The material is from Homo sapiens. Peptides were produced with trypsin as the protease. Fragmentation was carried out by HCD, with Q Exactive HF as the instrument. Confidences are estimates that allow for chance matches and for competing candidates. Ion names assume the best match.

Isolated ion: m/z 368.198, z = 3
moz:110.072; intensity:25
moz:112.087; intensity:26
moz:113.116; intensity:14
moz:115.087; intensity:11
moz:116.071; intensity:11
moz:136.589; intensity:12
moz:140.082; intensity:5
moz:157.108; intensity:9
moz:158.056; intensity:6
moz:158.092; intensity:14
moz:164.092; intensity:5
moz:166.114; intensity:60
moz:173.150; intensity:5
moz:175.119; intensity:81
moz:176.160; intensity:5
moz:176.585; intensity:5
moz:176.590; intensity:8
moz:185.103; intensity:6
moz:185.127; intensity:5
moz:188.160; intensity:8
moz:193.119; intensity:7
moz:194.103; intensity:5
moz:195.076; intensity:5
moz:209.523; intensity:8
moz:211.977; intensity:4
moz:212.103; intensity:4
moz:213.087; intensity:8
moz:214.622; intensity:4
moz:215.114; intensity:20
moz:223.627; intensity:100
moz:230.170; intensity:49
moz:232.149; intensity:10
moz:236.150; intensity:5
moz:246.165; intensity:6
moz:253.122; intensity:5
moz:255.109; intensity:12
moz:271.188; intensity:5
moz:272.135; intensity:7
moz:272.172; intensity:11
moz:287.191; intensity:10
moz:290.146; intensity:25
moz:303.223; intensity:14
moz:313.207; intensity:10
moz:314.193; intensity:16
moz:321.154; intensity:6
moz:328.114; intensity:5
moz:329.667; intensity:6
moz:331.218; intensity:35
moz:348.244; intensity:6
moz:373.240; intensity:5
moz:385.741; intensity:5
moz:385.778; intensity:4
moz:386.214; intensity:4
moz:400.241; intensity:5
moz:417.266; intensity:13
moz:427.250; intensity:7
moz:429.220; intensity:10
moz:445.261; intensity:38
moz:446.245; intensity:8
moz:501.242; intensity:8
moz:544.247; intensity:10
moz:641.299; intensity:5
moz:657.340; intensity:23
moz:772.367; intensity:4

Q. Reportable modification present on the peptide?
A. Yes. Modification(s): a TMT 6/10/11-plex tag on the N-terminus.

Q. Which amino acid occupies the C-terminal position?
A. R, that is, arginine.

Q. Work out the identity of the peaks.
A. y1 175.119, y2^2 166.114, y3 446.245, y3^2 223.627, y5^2 329.667, b1 331.218, b2 445.261, b4 657.340, b5 772.367, y1-H2O 157.108, y1-NH3 158.092, y2-H2O 313.207, y2-NH3 314.193, y3-NH3 429.220, y3-H2O^2 214.622, y3-NH3^2 215.114, y4-NH3 544.247, y4-H2O^2 272.135, y5-NH3 641.299, y5-NH3^2 321.154, b2-H2O 427.250, a1 303.223, a2 417.266, int. NP 212.103, int. PD 213.087, int. PDD 328.114, immonium R-NH3 112.087, intact tag 230.170

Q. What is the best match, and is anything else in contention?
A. (tmt)-TNPDDRR - 0.99